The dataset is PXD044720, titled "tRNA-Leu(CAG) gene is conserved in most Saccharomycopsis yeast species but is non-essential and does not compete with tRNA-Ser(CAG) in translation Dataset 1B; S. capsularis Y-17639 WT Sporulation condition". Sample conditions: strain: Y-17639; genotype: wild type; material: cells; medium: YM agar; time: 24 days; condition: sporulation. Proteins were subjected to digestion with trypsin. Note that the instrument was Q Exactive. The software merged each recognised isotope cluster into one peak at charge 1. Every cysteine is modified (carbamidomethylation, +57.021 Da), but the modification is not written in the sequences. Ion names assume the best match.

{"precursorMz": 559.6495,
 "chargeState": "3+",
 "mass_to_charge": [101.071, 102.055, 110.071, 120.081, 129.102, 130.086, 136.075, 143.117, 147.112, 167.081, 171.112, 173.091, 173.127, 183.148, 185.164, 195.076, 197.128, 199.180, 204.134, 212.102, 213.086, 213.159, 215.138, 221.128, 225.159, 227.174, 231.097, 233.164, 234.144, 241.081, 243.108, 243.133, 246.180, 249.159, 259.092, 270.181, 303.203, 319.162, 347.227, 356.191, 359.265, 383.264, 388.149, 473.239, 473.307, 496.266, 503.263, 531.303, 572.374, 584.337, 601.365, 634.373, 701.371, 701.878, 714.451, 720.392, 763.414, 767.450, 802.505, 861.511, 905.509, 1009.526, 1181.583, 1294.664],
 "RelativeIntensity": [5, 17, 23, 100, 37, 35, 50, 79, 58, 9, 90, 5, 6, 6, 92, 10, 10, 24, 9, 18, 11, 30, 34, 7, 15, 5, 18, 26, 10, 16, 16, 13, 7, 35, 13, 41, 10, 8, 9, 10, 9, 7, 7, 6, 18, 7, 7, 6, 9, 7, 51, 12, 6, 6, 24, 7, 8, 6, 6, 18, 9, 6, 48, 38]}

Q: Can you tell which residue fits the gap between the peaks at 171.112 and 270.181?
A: It works out to 99.069, which fits valine (V) (residue mass 99.068).

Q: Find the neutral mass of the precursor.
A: Applying (m/z − 1.00728) × 3 yields 1675.927 Da.

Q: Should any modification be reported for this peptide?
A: The answer is no.

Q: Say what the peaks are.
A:
- 147.112: y1
- 246.180: y2
- 303.203: y3
- 473.307: y5
- 572.374: y6
- 1181.583: y12
- 1294.664: y13
- 171.112: b2
- 270.181: b3
- 383.264: b4
- 129.102: y1-H2O
- 130.086: y1-NH3
- 496.266: y10-H2O²⁺
- 143.117: a2
- 102.055: imm E
- 110.071: imm H

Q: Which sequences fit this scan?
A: AVVIIGDENGHVGLGVK
Est. probability: 0.99
Close rivals: -